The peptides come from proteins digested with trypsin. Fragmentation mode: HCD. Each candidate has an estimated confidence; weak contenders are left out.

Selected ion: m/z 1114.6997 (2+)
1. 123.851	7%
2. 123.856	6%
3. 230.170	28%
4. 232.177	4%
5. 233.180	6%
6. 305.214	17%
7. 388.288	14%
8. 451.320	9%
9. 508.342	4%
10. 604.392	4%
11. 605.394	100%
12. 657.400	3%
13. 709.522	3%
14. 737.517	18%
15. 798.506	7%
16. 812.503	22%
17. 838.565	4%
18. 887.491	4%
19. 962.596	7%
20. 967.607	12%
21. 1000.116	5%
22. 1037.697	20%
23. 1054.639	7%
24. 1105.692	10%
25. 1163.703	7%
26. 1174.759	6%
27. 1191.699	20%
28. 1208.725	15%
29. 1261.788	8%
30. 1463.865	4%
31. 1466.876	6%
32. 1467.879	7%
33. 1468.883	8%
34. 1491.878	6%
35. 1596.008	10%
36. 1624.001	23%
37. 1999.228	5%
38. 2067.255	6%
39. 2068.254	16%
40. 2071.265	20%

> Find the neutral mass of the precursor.
Using (m/z − 1.00728) × 2, the mass is 2227.385 Da.

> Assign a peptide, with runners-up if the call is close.
[TMTpro]-K[TMTpro]TESHK[TMTpro]PGK[TMTpro], probability 99%

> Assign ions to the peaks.
605.39 (y3); 1624.00 (b6); 812.50 (b6²⁺); 1037.70 (y4); 1191.70 (b5); 737.52 (b1); 305.21 (whole tag); 967.61 (b3); 1596.01 (a6); 1105.69 (precursor-H2O²⁺); 451.32 (y1); 1261.79 (y6); 1054.64 (b4); 1163.70 (a5); 1491.88 (y8); 1174.76 (y5); 838.57 (b2); 508.34 (y2); 709.52 (a1); 657.40 (internal SHK[TMTpro])

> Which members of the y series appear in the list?
y1, y2, y3, y4, y5, y6 and y8.

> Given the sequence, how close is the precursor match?
The theoretical m/z is 1114.6970, which gives an error of +2.4 ppm.

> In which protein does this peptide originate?
Histone H2A type 2-B (H2AC21, Q8IUE6, Homo sapiens), residues 120 to 128.

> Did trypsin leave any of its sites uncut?
1 in total, after K1.